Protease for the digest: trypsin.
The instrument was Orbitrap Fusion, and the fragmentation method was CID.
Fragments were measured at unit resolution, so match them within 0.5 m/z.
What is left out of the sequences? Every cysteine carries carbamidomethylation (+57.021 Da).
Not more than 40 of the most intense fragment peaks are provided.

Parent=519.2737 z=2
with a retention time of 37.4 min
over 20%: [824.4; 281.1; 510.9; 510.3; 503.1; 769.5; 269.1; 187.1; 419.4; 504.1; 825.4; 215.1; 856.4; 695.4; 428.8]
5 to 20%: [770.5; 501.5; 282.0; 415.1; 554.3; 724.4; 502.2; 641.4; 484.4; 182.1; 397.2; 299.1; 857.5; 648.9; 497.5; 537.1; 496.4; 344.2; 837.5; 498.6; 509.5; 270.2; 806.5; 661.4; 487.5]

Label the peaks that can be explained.
* 769.5 = b6
* 269.1 = y2
* 856.4 = b7
* 428.8 = b7^2
* 770.5 = b6 13C
* 641.4 = b5
* 182.1 = y1
* 397.2 = y3
* 857.5 = b7 13C

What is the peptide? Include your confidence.
1. LREELQSY 99%

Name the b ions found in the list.
b5, b6 and b7.